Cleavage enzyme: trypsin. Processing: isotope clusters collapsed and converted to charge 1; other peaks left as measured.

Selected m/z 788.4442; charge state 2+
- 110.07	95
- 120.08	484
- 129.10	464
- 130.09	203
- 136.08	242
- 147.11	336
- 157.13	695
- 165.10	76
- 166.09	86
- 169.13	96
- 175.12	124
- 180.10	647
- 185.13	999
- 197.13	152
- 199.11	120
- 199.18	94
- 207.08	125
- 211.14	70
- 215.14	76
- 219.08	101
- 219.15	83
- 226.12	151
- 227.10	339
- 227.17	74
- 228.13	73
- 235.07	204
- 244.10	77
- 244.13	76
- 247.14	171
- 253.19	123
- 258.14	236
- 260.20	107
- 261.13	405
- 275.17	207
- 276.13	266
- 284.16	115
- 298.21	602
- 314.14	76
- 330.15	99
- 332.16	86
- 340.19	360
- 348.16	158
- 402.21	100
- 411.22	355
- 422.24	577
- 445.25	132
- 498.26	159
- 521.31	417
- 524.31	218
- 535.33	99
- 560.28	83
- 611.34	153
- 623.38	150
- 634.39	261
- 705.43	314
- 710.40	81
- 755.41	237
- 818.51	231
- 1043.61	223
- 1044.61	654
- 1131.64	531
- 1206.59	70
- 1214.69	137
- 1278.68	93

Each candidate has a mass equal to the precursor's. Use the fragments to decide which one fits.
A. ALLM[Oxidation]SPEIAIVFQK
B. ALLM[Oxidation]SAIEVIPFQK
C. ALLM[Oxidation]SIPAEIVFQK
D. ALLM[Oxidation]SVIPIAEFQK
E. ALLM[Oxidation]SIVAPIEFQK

A fits best. Count of matched b and y ions: 13 for A, 9 for B, 11 for C, 9 for D and 9 for E.

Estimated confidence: 0.99
Fragment assignments: 185.13 b2; 157.13 a2; 1044.61 y9; 298.21 b3; 422.24 y3; 1131.64 y10; 120.08 imm F; 129.10 y1-H2O; 521.31 y4; 261.13 internal-LM[Oxidation]; 340.19 internal-PEI; 411.22 internal-PEIA; 227.10 internal-PE; 147.11 y1; 705.43 y6; 276.13 internal-FQ; 634.39 y5; 258.14 y2-NH3; 818.51 y7; 524.31 internal-PEIAI; 275.17 y2; 235.07 internal-M[Oxidation]S; 130.09 y1-NH3; 247.14 internal-VF; 348.16 internal-LM[Oxidation]S; 623.38 internal-PEIAIV; 1214.69 y11-CH4SO; 445.25 b4; 207.08 internal-M[Oxidation]S-CO; 199.11 internal-PE-CO; 330.15 internal-LM[Oxidation]S-H2O; 199.18 internal-LL-CO; 1278.68 y11; 219.15 internal-VF-CO; 314.14 internal-SPE; 227.17 internal-LL